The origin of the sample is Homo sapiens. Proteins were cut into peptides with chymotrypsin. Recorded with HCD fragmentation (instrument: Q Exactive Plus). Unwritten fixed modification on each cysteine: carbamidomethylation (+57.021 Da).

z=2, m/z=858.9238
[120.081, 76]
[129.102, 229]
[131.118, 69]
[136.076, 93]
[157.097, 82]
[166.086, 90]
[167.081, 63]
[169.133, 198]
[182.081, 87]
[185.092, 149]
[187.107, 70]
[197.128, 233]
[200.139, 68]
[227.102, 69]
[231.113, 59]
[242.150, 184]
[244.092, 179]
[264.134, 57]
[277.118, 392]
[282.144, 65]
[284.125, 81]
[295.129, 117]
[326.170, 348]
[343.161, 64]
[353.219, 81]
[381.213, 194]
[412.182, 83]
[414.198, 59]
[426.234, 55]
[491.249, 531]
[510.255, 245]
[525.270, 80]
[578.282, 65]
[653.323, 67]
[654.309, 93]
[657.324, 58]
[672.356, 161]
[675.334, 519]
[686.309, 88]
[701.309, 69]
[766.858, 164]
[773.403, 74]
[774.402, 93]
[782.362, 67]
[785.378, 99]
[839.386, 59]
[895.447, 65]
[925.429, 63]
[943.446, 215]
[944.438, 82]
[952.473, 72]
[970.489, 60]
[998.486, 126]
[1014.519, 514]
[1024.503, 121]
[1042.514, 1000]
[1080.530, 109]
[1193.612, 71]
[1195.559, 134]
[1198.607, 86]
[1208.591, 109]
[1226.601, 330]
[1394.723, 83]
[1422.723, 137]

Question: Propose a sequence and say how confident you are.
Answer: DLDRGEVGTVPSPVEF (confidence 99%)

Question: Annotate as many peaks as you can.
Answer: imm F at 120.081 | VG-CO internal at 129.102 | VG internal at 157.097 | y1 at 166.086 | PS-H2O internal at 167.081 | VP-CO internal at 169.133 | PS internal at 185.092 | VP internal at 197.128 | PSP-H2O internal at 264.134 | y2-H2O at 277.118 | PSP internal at 282.144 | y2 at 295.129 | PVE internal at 326.170 | GEVG internal at 343.161 | VPSP internal at 381.213 | y4 at 491.249 | PSPVE internal at 510.255 | y5 at 578.282 | b13-H2O(2+) at 653.323 | y6-H2O at 657.324 | y6 at 675.334 | b6 at 686.309 | y7 at 774.402 | b7 at 785.378 | b9-H2O at 925.429 | b9 at 943.446 | a10 at 1014.519 | b10-H2O at 1024.503 | b10 at 1042.514 | a12 at 1198.607 | b12-H2O at 1208.591 | b12 at 1226.601 | a14 at 1394.723 | b14 at 1422.723

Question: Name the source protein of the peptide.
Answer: Protein-serine O-palmitoleoyltransferase porcupine (PORCN, Q9H237), residues 140 to 155.

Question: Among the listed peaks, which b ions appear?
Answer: b6, b7, b9, b10, b12 and b14.

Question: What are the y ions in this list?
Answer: y1, y2, y4, y5, y6 and y7.

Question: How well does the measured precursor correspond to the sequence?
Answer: The m/z should be 858.9256 in theory, so the error is -2.1 ppm.